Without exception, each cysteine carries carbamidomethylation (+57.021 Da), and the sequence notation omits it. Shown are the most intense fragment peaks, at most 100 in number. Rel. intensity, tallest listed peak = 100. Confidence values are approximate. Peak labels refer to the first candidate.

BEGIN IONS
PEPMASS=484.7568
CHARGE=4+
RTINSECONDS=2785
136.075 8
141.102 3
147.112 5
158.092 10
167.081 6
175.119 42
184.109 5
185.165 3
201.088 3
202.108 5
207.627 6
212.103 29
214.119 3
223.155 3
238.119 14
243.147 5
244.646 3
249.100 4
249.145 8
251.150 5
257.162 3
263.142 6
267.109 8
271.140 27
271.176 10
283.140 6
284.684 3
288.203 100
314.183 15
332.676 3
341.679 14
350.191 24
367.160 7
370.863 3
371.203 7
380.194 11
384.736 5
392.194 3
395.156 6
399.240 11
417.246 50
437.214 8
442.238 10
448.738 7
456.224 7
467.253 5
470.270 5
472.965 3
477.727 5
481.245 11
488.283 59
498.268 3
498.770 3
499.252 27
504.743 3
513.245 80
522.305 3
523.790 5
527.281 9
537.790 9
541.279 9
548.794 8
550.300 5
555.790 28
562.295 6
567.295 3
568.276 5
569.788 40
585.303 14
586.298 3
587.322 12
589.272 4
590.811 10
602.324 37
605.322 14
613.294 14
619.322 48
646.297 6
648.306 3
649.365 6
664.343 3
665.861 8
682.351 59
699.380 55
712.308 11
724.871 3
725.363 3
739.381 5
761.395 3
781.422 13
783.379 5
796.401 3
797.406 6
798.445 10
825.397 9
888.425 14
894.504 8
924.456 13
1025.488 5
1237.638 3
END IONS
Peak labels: 175.119 (y1 +R), 288.203 (y2 +L), 417.246 (y3 +E), 488.283 (y4 +A), 244.646 (y4^2), 602.324 (y5 +N), 699.380 (y6 +P), 350.191 (y6^2), 798.445 (y7 +V), 314.183 (b2 +AK[GG]), 371.203 (b3 +G), 442.238 (b4 +A), 589.272 (b5 +M[Oxidation]), 646.297 (b6 +G), 380.194 (b7^2 +L), 888.425 (b8 +E), 1025.488 (b9 +H), 513.245 (b9^2), 569.788 (b10^2 +I), 1237.638 (b11 +V), 619.322 (b11^2), 724.871 (b13^2 +PN), 158.092 (y1-17), 271.176 (y2-17), 470.270 (y4-18), 585.303 (y5-17), 682.351 (y6-17), 341.679 (y6-17^2), 781.422 (y7-17), 894.504 (y8-17), 665.861 (y12-17^2), 739.381 (y13-17^2), 184.109 (internal PN-28), 201.088 (internal AE), 212.103 (internal PN), 223.155 (internal HI-28), 249.100 (internal EH-18), 251.150 (internal HI), 267.109 (internal EH), 283.140 (internal PNA), 437.214 (internal GLEH)
Plausible peptides:
1) AK[GG]GAM[Oxidation]GLEHIVPNAELR: 0.99
Modifications: a diglycine remnant of ubiquitin on K2 and oxidation on M5
Theoretical neutral mass: 1934.9996 Da
Precursor mass error: -0.8 ppm
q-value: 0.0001
Measured neutral mass: 1934.998 Da
Residues the ladder does not order: A1-K2

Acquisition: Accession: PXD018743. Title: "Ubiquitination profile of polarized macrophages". Derived from Mus musculus. Sample details: material: macrophages; treatment: vehicle (PBS); extract: K-ε-GG ubiquitin remnant peptide enrichment. Protein digestion was performed with trypsin. Instrument: Q Exactive (fragmentation by HCD).